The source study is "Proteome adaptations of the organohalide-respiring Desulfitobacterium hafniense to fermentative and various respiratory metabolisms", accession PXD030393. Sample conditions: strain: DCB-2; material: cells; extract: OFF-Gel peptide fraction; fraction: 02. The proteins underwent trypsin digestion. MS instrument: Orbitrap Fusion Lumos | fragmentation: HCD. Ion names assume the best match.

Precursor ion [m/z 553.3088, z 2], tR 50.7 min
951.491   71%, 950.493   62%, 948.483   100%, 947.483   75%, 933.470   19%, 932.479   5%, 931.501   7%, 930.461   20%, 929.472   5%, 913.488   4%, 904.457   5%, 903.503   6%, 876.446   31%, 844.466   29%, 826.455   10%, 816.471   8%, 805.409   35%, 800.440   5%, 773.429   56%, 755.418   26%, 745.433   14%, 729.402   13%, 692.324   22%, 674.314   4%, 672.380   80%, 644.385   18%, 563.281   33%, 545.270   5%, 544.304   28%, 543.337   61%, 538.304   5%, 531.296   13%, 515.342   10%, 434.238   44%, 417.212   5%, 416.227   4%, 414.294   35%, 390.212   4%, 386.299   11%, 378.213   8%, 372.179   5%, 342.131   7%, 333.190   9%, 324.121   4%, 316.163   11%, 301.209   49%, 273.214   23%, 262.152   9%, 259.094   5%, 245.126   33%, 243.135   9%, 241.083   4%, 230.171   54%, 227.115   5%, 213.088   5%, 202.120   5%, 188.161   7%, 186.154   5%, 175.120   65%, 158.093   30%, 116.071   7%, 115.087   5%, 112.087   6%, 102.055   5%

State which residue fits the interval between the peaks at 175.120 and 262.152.
Peak-to-peak difference 87.032; matches serine (S), residue mass 87.032.

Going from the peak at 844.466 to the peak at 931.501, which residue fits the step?
That is a gap of 87.035, so it matches serine (S) (residue mass 87.032).

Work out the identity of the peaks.
immonium E 102.055
immonium R-NH3 112.087
y1-NH3 158.093
y1 175.120
intact tag 230.171
int(EE-H2O) 241.083
int(IE) 243.135
y2-NH3 245.126
int(EE) 259.094
y2 262.152
a1 273.214
b1 301.209
y3-NH3 316.163
y3 333.190
int(IEE) 372.179
a2 386.299
b2 414.294
y4-H2O 416.227
y4-NH3 417.212
y4 434.238
a3 515.342
b3 543.337
precursor-H2O²⁺ 544.304
y5-H2O 545.270
y5 563.281
a4 644.385
b4 672.380
y6-H2O 674.314
y6 692.324
a5 745.433
b5-H2O 755.418
b5 773.429
y7 805.409
a6 816.471
b6-H2O 826.455
b6 844.466
a7 903.503
b7-H2O 913.488
b7 931.501

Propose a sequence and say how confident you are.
{"[+229.1629]-AIEETASR": "firm"}

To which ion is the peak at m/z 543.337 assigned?
m/z 543.337 is identified as b3, representing the first 3 residues (AIE), charge 1+.

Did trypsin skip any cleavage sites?
No, none.

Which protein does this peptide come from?
Putative pyruvate, phosphate dikinase regulatory protein (Dhaf_4252, B8FUI8), residues 254 to 261.

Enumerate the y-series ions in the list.
y1, y2, y3, y4, y5, y6 and y7.